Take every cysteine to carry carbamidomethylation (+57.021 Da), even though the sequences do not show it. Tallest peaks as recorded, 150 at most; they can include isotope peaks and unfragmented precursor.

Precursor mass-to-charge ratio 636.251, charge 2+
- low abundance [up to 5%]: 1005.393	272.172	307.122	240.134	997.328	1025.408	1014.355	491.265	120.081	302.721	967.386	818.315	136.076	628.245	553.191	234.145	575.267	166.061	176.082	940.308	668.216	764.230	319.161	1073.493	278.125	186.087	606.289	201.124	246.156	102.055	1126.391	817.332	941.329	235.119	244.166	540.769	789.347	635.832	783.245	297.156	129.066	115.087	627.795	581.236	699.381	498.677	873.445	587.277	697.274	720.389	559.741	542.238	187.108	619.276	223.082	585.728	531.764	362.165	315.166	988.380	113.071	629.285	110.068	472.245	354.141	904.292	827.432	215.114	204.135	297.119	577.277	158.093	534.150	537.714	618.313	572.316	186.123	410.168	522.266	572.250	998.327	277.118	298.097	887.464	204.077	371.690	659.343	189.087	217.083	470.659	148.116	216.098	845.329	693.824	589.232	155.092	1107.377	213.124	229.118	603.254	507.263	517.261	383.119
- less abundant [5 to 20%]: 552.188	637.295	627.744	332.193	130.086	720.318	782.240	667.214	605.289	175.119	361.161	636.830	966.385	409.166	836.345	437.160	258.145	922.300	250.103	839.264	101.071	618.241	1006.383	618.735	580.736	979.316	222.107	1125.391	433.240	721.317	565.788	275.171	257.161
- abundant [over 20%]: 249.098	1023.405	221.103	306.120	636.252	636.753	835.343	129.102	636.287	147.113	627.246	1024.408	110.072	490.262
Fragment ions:
  101.07 Q immonium
  110.07 H immonium
  129.10 y1-H2O
  130.09 y1-NH3
  147.11 y1
  148.12 y1+i
  158.09 internal GQ-CO
  186.09 internal GQ
  216.10 internal GTG
  221.10 a2
  222.11 a2+i
  249.10 b2
  250.10 b2+i
  257.16 y2-H2O
  258.15 y2-NH3
  275.17 y2
  278.13 a3
  306.12 b3
  307.12 b3+i
  315.17 y3-NH3
  332.19 y3
  409.17 y8-H2O^2
  433.24 y4
  437.16 b4
  470.66 b9^2
  490.26 y5
  491.27 y5+i
  552.19 b5
  553.19 b5+i
  580.74 y11^2
  581.24 y11^2+i
  587.28 y6-H2O
  605.29 y6
  606.29 y6+i
  627.25 parent-H2O^2
  627.74 parent-H2O^2+i
  628.25 parent-H2O^2+2i
  636.25 parent^2
  636.75 parent^2+i
  667.21 b6
  668.22 b6+i
  720.32 y7
  721.32 y7+i
  764.23 b7-H2O
  782.24 b7
  783.25 b7+i
  817.33 y8-H2O
  818.32 y8-NH3
  835.34 y8
  836.35 y8+i
  839.26 b8
  922.30 b9-H2O
  940.31 b9
  966.39 y9
  967.39 y9+i
  979.32 b10-H2O
  997.33 b10
  998.33 b10+i
  1005.39 y10-H2O
  1006.38 y10-NH3
  1023.41 y10
  1024.41 y10+i
  1025.41 y10+2i
  1107.38 b11-H2O
  1125.39 b11
  1126.39 b11+i
Proposed sequence: [Gln->pyro-Glu]-QHGMDDDGTGQK
Probability: 99%
Mods: cyclisation to pyroglutamate on the N-terminus
Bond coverage: 11 of 11
Protein match: Gelsolin (GSN, P06396)
Position in protein: 436-447
Species: Homo sapiens
Observed mass: 1270.487 Da
Order taken from the database: none

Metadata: Origin (species): Homo sapiens. Sample conditions: material: saliva; clinical group: healthy; fraction: 8. Fragmentation was carried out by HCD.